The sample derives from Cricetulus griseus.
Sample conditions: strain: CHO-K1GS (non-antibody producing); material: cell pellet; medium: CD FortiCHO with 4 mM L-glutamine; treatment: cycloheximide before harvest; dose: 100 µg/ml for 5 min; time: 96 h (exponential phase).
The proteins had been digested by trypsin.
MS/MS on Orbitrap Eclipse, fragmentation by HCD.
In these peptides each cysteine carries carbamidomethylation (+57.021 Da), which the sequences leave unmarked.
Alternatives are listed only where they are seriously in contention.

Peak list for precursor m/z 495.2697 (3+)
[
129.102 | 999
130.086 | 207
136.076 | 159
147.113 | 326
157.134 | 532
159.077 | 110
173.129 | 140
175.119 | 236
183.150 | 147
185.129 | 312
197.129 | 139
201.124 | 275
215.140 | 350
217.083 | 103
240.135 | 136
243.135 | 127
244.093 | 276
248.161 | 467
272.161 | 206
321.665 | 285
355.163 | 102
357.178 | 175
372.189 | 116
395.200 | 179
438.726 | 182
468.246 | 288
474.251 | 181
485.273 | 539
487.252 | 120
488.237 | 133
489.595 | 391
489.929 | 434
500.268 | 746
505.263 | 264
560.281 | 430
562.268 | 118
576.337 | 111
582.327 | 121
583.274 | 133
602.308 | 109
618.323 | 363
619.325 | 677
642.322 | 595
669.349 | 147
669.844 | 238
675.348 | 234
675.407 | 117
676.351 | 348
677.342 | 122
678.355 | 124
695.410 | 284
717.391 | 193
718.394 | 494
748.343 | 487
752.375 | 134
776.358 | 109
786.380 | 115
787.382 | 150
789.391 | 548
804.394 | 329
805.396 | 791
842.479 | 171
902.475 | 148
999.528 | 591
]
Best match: KQDIPLFHQETK
Probability: 99%
Mods: none
Elemental formula: C67H106N18O20
Theoretical neutral mass: 1482.7831 Da
Mass error: +2.8 ppm
Share of listed intensity explained: 52%
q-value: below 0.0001
Source protein: Kinectin 1 (Ktn1, A0A8C2MDD5)
Neutral mass: 1482.787 Da
Assignments:
[
129.102 | 999 <y1-H2O>
130.086 | 207 <y1-NH3>
136.076 | 159 <n/a>
147.113 | 326 <y1>
157.134 | 532 <n/a>
159.077 | 110 <n/a>
173.129 | 140 <n/a>
175.119 | 236 <n/a>
183.150 | 147 <n/a>
185.129 | 312 <n/a>
197.129 | 139 <n/a>
201.124 | 275 <n/a>
215.140 | 350 <n/a>
217.083 | 103 <n/a>
240.135 | 136 <b2-NH3>
243.135 | 127 <n/a>
244.093 | 276 <internal-QD>
248.161 | 467 <y2>
272.161 | 206 <n/a>
321.665 | 285 <y5²⁺>
355.163 | 102 <b3-NH3>
357.178 | 175 <internal-QDI>
372.189 | 116 <b3>
395.200 | 179 <y6²⁺>
438.726 | 182 <n/a>
468.246 | 288 <b4-NH3>
474.251 | 181 <n/a>
485.273 | 539 <b4>
487.252 | 120 <y4-H2O>
488.237 | 133 <y4-NH3>
489.595 | 391 <p-NH3³⁺>
489.929 | 434 <p-NH3³⁺ isotope>
500.268 | 746 <y8²⁺>
505.263 | 264 <y4>
560.281 | 430 <n/a>
562.268 | 118 <n/a>
576.337 | 111 <n/a>
582.327 | 121 <b5>
583.274 | 133 <n/a>
602.308 | 109 <n/a>
618.323 | 363 <n/a>
619.325 | 677 <n/a>
642.322 | 595 <y5>
669.349 | 147 <b11²⁺>
669.844 | 238 <y11-NH3²⁺>
675.348 | 234 <n/a>
675.407 | 117 <n/a>
676.351 | 348 <n/a>
677.342 | 122 <n/a>
678.355 | 124 <y11²⁺>
695.410 | 284 <b6>
717.391 | 193 <n/a>
718.394 | 494 <n/a>
748.343 | 487 <n/a>
752.375 | 134 <internal-PLFHQE>
776.358 | 109 <n/a>
786.380 | 115 <n/a>
787.382 | 150 <n/a>
789.391 | 548 <y6>
804.394 | 329 <n/a>
805.396 | 791 <n/a>
842.479 | 171 <b7>
902.475 | 148 <y7>
999.528 | 591 <y8>
]